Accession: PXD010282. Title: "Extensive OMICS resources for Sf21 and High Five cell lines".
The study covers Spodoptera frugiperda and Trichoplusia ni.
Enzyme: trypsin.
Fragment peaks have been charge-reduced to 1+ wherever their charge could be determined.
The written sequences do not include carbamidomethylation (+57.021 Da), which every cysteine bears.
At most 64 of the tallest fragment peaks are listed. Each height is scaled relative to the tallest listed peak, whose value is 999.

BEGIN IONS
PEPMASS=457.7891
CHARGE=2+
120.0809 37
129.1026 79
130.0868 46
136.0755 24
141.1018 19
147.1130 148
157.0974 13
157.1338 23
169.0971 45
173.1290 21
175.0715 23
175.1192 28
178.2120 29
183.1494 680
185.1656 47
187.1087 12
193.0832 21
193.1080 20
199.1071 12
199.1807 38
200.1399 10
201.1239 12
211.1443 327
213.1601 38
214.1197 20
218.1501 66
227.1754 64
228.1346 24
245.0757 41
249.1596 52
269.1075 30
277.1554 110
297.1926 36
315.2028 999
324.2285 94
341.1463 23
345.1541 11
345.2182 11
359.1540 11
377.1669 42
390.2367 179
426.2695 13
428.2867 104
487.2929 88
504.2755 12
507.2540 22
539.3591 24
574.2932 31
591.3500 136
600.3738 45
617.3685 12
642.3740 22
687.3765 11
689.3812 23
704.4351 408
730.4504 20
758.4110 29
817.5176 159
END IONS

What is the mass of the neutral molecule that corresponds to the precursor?
Neutral mass = 2 × (m/z − 1.00728) = 913.564 Da.

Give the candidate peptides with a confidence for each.
PIIYIPAK - 99%

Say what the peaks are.
y1-H2O 129.1026
y1-NH3 130.0868
immonium Y 136.0755
internal PA-CO 141.1018
y1 147.1130
internal PA 169.0971
a2 183.1494
internal II-CO 199.1807
y2-H2O 200.1399
y2-NH3 201.1239
b2 211.1443
y2 218.1501
internal II 227.1754
internal IY-CO 249.1596
internal IY 277.1554
y3-H2O 297.1926
y3 315.2028
b3 324.2285
internal IIY 390.2367
y4 428.2867
b4 487.2929
y5 591.3500
b5 600.3738
y6 704.4351
y7 817.5176

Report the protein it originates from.
SFRICE_007636 (LOC118263421, A0A2H1V2F7, Spodoptera frugiperda), residues 96 to 103; it is shared, with other genes numbering 1.

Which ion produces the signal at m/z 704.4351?
You are looking at y6 at m/z 704.4351, which corresponds to the last 6 residues (IYIPAK), charge 1+.

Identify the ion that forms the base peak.
The ion y3 gives the peak at m/z 315.2028; it corresponds to the last 3 residues (PAK), charge 1+.